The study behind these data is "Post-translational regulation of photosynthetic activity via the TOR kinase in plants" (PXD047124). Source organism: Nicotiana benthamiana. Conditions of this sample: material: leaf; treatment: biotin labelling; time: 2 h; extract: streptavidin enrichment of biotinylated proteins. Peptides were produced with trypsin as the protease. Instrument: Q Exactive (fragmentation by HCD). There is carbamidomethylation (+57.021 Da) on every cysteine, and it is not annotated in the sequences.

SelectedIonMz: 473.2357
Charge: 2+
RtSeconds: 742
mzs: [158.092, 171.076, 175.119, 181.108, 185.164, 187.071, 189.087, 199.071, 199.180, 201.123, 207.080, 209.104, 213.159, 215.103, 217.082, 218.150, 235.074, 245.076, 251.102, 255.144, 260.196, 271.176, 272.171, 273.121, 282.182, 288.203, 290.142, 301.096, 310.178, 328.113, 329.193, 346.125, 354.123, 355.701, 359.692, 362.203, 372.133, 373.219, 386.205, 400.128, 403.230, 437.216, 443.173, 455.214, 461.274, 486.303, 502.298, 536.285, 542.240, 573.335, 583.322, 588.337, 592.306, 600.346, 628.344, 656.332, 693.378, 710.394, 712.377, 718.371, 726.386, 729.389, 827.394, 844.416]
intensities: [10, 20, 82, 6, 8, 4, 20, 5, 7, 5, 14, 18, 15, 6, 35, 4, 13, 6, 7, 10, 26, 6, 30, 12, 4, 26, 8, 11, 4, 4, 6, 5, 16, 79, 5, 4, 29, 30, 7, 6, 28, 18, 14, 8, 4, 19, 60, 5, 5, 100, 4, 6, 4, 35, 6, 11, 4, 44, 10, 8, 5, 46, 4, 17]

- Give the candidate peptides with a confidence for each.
  TDENLTPR - 99%

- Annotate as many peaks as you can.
  y1-17 (158.092), y1 (175.119), a2 (189.087), b2-18 (199.071), b2 (217.082), y2-17 (255.144), y2 (272.171), b3-18 (328.113), b3 (346.125), y3 (373.219), y4 (486.303), y5-17 (583.322), y5 (600.346), y6 (729.389), y7-17 (827.394), y7 (844.416)